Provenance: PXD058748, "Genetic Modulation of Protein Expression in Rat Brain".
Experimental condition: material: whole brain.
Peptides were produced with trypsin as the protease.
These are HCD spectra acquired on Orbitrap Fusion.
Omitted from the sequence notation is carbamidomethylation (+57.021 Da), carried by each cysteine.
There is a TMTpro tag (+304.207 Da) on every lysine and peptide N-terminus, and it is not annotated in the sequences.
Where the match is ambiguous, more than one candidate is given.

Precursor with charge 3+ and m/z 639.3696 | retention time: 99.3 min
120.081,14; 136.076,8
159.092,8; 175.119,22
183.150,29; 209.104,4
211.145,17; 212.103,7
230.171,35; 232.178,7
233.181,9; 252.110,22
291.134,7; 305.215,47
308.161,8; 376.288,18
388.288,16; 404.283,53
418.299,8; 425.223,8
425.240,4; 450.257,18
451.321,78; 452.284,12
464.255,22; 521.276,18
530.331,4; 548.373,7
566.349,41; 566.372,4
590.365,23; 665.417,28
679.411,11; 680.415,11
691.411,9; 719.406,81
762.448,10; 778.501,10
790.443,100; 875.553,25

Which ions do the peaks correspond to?
451.321 (y1 +K), 566.349 (y2 +D), 665.417 (y3 +V), 778.501 (y4 +L), 875.553 (y5 +P), 404.283 (b1 +V), 590.365 (b2 +W), 719.406 (b3 +E), 790.443 (b4 +A), 464.255 (b5 2+ +H), 521.276 (b6 2+ +N), 376.288 (a1), 691.411 (a3), 762.448 (a4), 183.150 (int(PL-CO)), 209.104 (int(AH)), 211.145 (int(PL)), 212.103 (int(NP)), 252.110 (int(HN)), 425.240 (int(PLVD)), 159.092 (imm W), 305.215 (tag ion)

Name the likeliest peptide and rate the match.
VWEAHNPLVDK
Estimated confidence: 99%